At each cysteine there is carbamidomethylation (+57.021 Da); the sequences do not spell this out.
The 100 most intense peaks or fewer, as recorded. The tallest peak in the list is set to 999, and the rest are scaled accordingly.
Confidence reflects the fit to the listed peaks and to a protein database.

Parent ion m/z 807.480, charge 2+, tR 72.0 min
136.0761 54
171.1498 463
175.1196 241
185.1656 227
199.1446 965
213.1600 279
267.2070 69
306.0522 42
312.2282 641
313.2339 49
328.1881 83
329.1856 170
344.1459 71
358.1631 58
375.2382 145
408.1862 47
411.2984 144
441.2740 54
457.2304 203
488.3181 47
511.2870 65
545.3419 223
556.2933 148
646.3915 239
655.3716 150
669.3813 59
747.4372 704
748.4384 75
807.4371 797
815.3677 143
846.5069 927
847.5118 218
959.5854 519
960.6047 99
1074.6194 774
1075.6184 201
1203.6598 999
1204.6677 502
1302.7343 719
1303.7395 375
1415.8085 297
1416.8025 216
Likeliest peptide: VVIVEDIVTTGLSIR
Confidence: 99%
Other candidates: n/a
Modified residues: none
Chemical formula: C72H128N18O23
Monoisotopic mass: 1612.9400 Da
Explained intensity: 86%
Cleavages seen: 12 of 14
Protein match: Orotate phosphoribosyltransferase (pyrE, Q57E89)
Neutral mass: 1612.945 Da
Order taken from the database: S13-I14
Peak labels: 175.12 y1+, 375.24 y3+, 488.32 y4+, 545.34 y5+, 646.39 y6+, 747.44 y7+, 846.51 y8+, 959.59 y9+, 1074.62 y10+, 1203.66 y11+, 1302.73 y12+, 1415.81 y13+, 199.14 b2+, 312.23 b3+, 411.30 b4+, 655.37 b6+, 171.15 a2+, 185.17 VI-CO internal, 213.16 VI internal, 328.19 DIV internal, 344.15 VED internal, 358.16 EDI internal, 441.27 VIVE internal, 457.23 IVED internal, 313.23 b3+ 13C, 748.44 y7+ 13C, 847.51 y8+ 13C, 1075.62 y10+ 13C, 1204.67 y11+ 13C, 1303.74 y12+ 13C, 1416.80 y13+ 13C

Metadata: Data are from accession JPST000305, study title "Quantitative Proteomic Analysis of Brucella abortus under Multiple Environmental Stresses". This one is from Brucella abortus. Sample conditions: strain: 104-M; material: cells. The digestion used trypsin. The spectra were recorded on Q Exactive.